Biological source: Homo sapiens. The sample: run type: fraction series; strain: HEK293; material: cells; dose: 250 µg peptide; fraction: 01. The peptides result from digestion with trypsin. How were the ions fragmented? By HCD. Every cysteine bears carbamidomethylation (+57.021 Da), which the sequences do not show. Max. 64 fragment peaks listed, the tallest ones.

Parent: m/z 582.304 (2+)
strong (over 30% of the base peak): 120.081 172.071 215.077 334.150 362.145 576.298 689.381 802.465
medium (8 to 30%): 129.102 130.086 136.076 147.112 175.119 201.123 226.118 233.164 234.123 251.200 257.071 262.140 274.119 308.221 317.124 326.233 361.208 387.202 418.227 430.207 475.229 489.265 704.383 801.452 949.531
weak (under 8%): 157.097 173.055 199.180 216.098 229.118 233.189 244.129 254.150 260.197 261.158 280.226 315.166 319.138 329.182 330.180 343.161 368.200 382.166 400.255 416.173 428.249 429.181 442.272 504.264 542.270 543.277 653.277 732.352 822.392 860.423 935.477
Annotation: imm F at 120.081; y1-18 at 129.102; y1-17 at 130.086; y1 at 147.112; internal GV at 157.097; internal LS at 201.123; b2 at 215.077; internal SAG at 216.098; internal FI-28 at 233.164; y2-18 at 244.129; internal FI at 261.158; y2 at 262.140; internal SAGV at 315.166; internal LSAG at 329.182; a3 at 334.150; internal AGVD at 343.161; y3 at 361.208; b3 at 362.145; y4 at 418.227; b4 at 475.229; y5 at 489.265; y6 at 576.298; y7 at 689.381; y8 at 802.465; y9 at 949.531
Shortlist:
1. [Carbamyl]-GNFILSAGVDK [confident]
Modifications: carbamylation on the N-terminus | Theoretical neutral mass: 1162.5982 Da | Backbone bonds with an ion: 9 of 10 | Taxon: Homo sapiens | Stretches of unproven order: G1-N2